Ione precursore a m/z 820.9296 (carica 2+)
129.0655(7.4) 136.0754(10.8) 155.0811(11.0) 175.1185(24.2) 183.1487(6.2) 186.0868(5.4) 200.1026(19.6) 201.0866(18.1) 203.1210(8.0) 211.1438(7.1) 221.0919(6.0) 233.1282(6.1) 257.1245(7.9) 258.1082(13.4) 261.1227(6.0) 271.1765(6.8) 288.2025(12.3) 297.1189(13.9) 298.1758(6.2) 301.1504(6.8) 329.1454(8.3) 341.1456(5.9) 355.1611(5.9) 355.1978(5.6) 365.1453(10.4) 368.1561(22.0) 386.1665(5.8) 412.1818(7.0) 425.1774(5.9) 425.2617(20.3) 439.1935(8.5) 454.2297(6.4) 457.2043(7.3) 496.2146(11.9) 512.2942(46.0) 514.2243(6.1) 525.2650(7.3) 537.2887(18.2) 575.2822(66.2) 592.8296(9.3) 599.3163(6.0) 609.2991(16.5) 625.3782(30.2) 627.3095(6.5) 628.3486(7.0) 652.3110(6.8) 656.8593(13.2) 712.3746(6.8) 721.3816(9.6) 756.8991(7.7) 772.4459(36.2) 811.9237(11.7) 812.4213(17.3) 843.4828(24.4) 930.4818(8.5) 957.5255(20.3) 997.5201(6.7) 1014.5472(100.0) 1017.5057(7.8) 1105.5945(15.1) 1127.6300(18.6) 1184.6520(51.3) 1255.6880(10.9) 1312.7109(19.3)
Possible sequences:
#1 GAAEGAGLGNAFLSHIR, secure
PTMs: none | Intensity explained: 72% | Backbone bonds with an ion: 15 of 16 | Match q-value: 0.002 | Neutral mass: 1639.845 Da
Marked peaks: 1014.5472 y9, 1184.6520 y11, 512.2942 y4, 772.4459 y6, 625.3782 y5, 843.4828 y7, 175.1185 y1, 368.1561 b5-H2O, 957.5255 y8, 425.2617 y3, 200.1026 b3, 1312.7109 y13, 1127.6300 y10, 201.0866 internal AE, 812.4213 precursor-NH3^2+, 609.2991 b8-H2O, 258.1082 internal AEG, 656.8593 y13^2+, 288.2025 y2, 496.2146 b7-H2O, 811.9237 precursor-H2O^2+, 1255.6880 y12, 721.3816 y14^2+, 592.8296 y11^2+, 439.1935 b6-H2O, 329.1454 b4, 756.8991 y15^2+, 129.0655 b2, 457.2043 b6, 628.3486 y12^2+, 712.3746 y14-H2O^2+, 301.1504 a4, 271.1765 y2-NH3, 997.5201 y9-NH3, 627.3095 b8, 514.2243 b7, 599.3163 a8, 386.1665 b5, 186.0868 internal NA

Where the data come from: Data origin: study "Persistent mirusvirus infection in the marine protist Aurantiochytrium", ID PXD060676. Sample conditions: organism: Aurantiochytrium limacinum; strain: ATCC MYA-1381. Peptides were produced with trypsin as the protease. Instrument: Orbitrap Fusion Lumos; fragmentation: HCD.